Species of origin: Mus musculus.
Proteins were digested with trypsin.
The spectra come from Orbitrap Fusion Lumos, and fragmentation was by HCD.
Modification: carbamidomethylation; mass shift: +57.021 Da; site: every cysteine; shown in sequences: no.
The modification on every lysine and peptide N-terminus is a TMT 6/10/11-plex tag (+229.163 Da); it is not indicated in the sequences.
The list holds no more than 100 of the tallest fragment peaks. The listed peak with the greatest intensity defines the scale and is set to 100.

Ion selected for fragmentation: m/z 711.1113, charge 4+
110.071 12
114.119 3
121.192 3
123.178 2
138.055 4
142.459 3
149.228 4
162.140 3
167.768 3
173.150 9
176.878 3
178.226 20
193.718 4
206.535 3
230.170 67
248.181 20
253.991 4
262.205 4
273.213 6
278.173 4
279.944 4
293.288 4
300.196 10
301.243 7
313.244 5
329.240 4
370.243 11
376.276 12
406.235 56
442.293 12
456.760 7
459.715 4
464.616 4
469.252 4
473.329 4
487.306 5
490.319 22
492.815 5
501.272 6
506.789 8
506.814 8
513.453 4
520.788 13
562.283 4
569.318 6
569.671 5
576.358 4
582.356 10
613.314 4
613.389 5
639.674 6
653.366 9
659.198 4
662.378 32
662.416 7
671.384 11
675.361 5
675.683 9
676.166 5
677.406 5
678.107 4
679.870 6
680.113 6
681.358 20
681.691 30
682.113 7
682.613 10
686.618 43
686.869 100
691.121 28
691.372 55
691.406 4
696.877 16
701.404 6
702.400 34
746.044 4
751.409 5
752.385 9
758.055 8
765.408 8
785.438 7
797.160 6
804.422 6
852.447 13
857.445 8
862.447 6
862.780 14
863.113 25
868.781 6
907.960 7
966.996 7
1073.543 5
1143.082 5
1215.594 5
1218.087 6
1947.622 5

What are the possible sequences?
VGGRPDTQPPASHLCRT[+79.9663]PDNK
ID confidence: high

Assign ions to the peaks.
{"110.071": "immonium H", "230.170": "intact tag", "300.196": "b4++", "301.243": "a1", "329.240": "b1", "376.276": "y1", "406.235": "b6++", "456.760": "b7++", "490.319": "y2", "520.788": "b8++", "569.318": "b9++", "582.356": "b4-NH3", "653.366": "b11++", "686.618": "precursor-H3PO4++++", "686.869": "precursor-H3PO4++++ M+1", "696.877": "b12++", "702.400": "y4", "765.408": "b13++", "785.438": "y5-H3PO4", "852.447": "y13-H3PO4++", "966.996": "y15-H3PO4++"}

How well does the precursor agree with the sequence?
The error is +0.1 ppm, given a calculated m/z of 711.1112.

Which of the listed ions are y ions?
y1, y2 and y4.

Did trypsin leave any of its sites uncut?
Count: 1. Location: after R16.